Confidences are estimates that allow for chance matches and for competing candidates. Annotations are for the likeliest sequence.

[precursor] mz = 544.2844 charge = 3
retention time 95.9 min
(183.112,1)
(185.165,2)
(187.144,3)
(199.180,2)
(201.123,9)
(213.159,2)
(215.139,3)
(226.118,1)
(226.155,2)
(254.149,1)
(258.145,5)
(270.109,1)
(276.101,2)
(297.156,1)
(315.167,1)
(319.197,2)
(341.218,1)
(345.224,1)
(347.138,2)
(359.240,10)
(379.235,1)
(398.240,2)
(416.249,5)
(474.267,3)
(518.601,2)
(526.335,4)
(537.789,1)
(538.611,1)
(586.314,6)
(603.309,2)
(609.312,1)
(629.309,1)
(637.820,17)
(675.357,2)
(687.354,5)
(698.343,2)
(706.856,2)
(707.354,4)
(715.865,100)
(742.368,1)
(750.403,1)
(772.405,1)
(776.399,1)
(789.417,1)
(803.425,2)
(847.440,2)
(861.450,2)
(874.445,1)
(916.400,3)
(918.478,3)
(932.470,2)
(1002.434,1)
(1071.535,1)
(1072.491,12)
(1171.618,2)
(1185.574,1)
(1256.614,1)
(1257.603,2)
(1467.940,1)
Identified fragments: 359.240 y3 +IAR | 474.267 y4 +D | 603.309 y5 +E | 803.425 y7 +SI | 932.470 y8 +E | 609.312 y10^2 +ER | 637.820 y11^2 +G | 687.354 y12^2 +V | 715.865 y13^2 +G | 772.405 y14^2 +I | 201.123 b2 +SI | 258.145 b3 +G | 1071.535 y9-NH3 | 1256.614 y11-H2O | 1257.603 y11-NH3 | 629.309 y11-NH3^2 | 706.856 y13-H2O^2 | 707.354 y13-NH3^2 | 183.112 b2-H2O | 538.611 p-NH3^3
Candidate peptides:
1) SIGVGERESIEDIAR, firm
Mods: none; Molecular formula: C67H115N21O26; Calculated monoisotopic mass: 1629.8322 Da; Backbone bonds with an ion: 10 of 14; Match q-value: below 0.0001; Protein: Ornithine carbamoyltransferase (argF, Q8KDE2); Residues: 90-104; Species: Chlorobaculum tepidum; Observed mass: 1629.831 Da
Probable co-eluting peptide: M(ox)QAIPGVAATHYISR (3+), giving 276.101 b2 | 347.138 b3 | 675.357 y5 | 776.399 y6 | 847.440 y7 | 918.478 y8 | 1171.618 y11

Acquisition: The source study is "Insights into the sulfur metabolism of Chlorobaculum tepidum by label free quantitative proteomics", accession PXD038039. This one is from Chlorobaculum tepidum TLS. Conditions of this sample: material: whole cell lysate; time: 40 hours post incubation. The protease used was trypsin. Fragmented using HCD.